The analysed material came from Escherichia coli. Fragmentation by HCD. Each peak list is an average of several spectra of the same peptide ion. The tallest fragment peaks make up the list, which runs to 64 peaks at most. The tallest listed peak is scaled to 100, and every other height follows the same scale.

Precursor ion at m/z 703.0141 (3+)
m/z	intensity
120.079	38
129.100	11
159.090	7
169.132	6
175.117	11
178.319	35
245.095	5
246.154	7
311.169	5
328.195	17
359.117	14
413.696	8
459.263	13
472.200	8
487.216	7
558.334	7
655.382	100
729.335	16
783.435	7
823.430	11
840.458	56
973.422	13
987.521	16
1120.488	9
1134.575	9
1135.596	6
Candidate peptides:
1. N(deam)DQLKEPM(ox)FFGQPVNVAR (99%)
Chemical formula: C93H143N25O29S
Monoisotopic mass: 2106.0204 Da
Bonds covered: 13 of 17
Source protein: Ribonucleoside-diphosphate reductase 1 subunit beta (nrdB, P69924)
Residues: 11-28
Species: Escherichia coli
Annotation:
- imm(F), 120.079
- y1, 175.117
- internal-PM(ox), 245.095
- y2, 246.154
- internal-PVN, 311.169
- y6²⁺, 328.195
- b3, 359.117
- b7²⁺, 413.696
- y4, 459.263
- b4, 472.200
- b8²⁺, 487.216
- y5, 558.334
- y6, 655.382
- b6, 729.335
- y7, 783.435
- y8-NH3, 823.430
- y8, 840.458
- b8, 973.422
- y9, 987.521
- b9, 1120.488